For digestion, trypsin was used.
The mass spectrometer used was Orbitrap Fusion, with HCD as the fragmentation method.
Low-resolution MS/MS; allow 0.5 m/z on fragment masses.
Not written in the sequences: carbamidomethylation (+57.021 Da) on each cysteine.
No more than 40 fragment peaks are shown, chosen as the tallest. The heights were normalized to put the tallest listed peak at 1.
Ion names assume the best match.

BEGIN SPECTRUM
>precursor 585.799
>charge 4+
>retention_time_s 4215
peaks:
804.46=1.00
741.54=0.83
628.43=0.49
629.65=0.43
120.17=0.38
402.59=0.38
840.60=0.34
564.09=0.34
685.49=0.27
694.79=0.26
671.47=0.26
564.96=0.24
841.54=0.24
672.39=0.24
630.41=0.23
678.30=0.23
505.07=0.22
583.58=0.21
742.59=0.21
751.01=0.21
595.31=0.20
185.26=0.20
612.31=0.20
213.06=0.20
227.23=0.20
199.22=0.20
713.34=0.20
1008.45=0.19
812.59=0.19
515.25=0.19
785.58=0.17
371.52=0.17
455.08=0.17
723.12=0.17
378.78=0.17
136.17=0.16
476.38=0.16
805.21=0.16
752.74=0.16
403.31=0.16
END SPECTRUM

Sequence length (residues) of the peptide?
Length: 20 residues.

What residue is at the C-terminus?
Arginine (R)

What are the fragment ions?
804.46 y6, 741.54 b7, 628.43 b6, 120.17 imm F, 840.60 b8, 685.49 y11-H2O 2+, 694.79 y11 2+, 505.07 y8 2+, 742.59 b7 isotope, 751.01 y12 2+, 1008.45 y8, 812.59 a8, 371.52 b7 2+ or b3, 723.12 b19 3+, 136.17 imm Y, 476.38 y7 2+

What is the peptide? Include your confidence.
{"TLRDAAIVLESYGFPDECKR": 0.99}

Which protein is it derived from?
Photosystem reaction center subunit H (BK022_23265, A0A1S1P1D8), residues 53 to 72.

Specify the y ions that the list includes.
y6, y7, y8, y11 and y12.

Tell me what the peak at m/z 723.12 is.
At m/z 723.12: b19 3+, corresponding to the first 19 residues (TLRDAAIVLESYGFPDECK), charge 3+.

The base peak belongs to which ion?
m/z 804.46, ion y6, the last 6 residues (PDECKR), charge 1+.